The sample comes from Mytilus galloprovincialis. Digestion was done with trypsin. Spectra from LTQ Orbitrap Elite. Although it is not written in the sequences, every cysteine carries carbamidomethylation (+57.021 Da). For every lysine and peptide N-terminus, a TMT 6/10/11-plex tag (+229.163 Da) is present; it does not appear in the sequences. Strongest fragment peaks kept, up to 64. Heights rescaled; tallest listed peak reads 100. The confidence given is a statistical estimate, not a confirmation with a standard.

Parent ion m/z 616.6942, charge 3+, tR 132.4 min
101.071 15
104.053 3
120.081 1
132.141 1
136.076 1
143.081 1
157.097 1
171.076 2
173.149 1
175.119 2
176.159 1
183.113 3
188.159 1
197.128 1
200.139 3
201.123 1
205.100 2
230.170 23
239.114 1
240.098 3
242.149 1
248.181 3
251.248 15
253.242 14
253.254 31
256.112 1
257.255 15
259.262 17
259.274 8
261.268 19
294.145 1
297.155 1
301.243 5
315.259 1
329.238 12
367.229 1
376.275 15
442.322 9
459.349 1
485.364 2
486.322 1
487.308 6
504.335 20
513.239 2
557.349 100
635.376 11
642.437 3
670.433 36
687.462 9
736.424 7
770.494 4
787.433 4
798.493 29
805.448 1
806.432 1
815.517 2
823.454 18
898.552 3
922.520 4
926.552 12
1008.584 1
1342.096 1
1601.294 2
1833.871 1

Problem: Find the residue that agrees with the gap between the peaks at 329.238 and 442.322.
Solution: Taking the difference yields 113.084, in agreement with leucine or isoleucine (L/I), residue mass 113.084.

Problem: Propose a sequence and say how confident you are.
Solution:
1. VLDLQQVSTMQK | 0.99

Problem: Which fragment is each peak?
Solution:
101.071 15 imm(Q)
104.053 3 imm(M)
120.081 1 unassigned
132.141 1 unassigned
136.076 1 unassigned
143.081 1 unassigned
157.097 1 unassigned
171.076 2 unassigned
173.149 1 unassigned
175.119 2 unassigned
176.159 1 unassigned
183.113 3 unassigned
188.159 1 unassigned
197.128 1 unassigned
200.139 3 unassigned
201.123 1 unassigned
205.100 2 unassigned
230.170 23 cleaved tag
239.114 1 unassigned
240.098 3 unassigned
242.149 1 internal LQ
248.181 3 unassigned
251.248 15 unassigned
253.242 14 unassigned
253.254 31 unassigned
256.112 1 unassigned
257.255 15 unassigned
259.262 17 unassigned
259.274 8 unassigned
261.268 19 unassigned
294.145 1 unassigned
297.155 1 unassigned
301.243 5 a1+
315.259 1 unassigned
329.238 12 b1+
367.229 1 unassigned
376.275 15 y1+
442.322 9 b2+
459.349 1 unassigned
485.364 2 unassigned
486.322 1 y2-H2O+
487.308 6 y2-NH3+
504.335 20 y2+
513.239 2 unassigned
557.349 100 b3+
635.376 11 y3+
642.437 3 a4+
670.433 36 b4+
687.462 9 unassigned
736.424 7 y4+
770.494 4 a5+
787.433 4 unassigned
798.493 29 b5+
805.448 1 y5-H2O+
806.432 1 y5-NH3+
815.517 2 unassigned
823.454 18 y5+
898.552 3 a6+
922.520 4 y6+
926.552 12 b6+
1008.584 1 b7-NH3+
1342.096 1 unassigned
1601.294 2 unassigned
1833.871 1 unassigned